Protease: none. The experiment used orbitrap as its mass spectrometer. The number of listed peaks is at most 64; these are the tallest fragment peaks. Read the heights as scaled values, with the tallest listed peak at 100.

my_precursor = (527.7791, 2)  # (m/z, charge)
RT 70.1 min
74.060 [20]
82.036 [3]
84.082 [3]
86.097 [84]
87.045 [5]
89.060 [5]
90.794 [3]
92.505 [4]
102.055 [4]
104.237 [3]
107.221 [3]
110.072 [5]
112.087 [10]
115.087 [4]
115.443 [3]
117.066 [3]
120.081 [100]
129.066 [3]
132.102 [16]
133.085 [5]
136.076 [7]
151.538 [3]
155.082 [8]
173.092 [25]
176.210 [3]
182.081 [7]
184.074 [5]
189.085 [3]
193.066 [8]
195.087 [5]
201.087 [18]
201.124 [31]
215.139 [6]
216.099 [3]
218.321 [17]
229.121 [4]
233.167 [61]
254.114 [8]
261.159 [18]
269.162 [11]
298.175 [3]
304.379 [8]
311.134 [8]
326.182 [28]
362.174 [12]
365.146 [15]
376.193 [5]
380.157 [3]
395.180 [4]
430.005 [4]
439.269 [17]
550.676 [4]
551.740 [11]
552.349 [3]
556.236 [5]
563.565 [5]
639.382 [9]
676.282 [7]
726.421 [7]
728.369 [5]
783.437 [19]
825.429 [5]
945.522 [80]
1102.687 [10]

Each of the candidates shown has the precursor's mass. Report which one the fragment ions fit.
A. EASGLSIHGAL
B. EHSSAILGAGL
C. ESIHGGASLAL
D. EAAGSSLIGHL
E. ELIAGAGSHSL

EAAGSSLIGHL (D). The number of matched b and y ions is 2 for A, 1 for B, 1 for C, 9 for D and 1 for E.

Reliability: 0.99
Peak assignments:
* 86.097 = immonium L/I
* 102.055 = a1
* 110.072 = immonium H
* 132.102 = y1
* 173.092 = a2
* 201.087 = b2
* 216.099 = AGS internal
* 254.114 = b3-H2O
* 269.162 = y2
* 311.134 = b4-H2O
* 326.182 = y3
* 439.269 = y4
* 552.349 = y5
* 639.382 = y6
* 726.421 = y7
* 783.437 = y8